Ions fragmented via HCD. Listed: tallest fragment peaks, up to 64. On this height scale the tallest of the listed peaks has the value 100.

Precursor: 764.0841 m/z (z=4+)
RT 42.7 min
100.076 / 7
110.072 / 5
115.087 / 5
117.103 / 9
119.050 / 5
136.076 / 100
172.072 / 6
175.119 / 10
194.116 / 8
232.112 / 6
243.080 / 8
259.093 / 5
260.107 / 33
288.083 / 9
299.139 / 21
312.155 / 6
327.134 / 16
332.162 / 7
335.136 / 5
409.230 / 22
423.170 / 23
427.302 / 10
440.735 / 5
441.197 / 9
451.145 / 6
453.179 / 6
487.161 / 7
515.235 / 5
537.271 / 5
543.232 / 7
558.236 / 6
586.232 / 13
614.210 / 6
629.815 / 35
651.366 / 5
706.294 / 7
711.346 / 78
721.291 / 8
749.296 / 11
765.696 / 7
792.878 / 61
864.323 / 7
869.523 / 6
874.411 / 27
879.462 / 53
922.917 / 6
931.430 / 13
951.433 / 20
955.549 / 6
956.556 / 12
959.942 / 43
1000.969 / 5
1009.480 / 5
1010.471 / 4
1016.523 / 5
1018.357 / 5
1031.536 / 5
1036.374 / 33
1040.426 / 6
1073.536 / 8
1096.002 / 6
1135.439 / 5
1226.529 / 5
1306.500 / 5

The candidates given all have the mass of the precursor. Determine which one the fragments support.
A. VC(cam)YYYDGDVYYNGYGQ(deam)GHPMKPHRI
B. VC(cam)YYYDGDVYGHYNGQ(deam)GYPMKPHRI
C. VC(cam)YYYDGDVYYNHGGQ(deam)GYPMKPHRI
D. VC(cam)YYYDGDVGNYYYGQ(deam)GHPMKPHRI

D, i.e. VC(cam)YYYDGDVGNYYYGQ(deam)GHPMKPHRI.

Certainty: 0.90
Identified fragments:
| m/z | ion |
|---|---|
| 136.076 | imm(Y) |
| 711.346 | y12^2+ |
| 792.878 | y13^2+ |
| 959.942 | y16^2+ |
| 629.815 | y11^2+ |
| 1036.374 | b8 |
| 260.107 | b2 |
| 874.411 | y14^2+ |
| 423.170 | b3 |
| 299.139 | internal-YY-CO |
| 951.433 | y16-NH3^2+ |
| 327.134 | internal-YY |
| 586.232 | b4 |
| 931.430 | y15^2+ |
| 749.296 | b5 |
| 288.083 | internal-DGD |
| 864.323 | b6 |
| 487.161 | internal-C(cam)YY |
| 451.145 | internal-YDGD |
| 558.236 | a4 |
| 172.072 | internal-GN |
| 232.112 | a2 |
| 922.917 | y15-NH3^2+ |
| 1306.500 | b11 |
| 1009.480 | y17^2+ |
| 110.072 | imm(H) |
| 335.136 | internal-GNY |
| 1135.439 | b9 |
| 1000.969 | y17-NH3^2+ |
| 1018.357 | b8-H2O |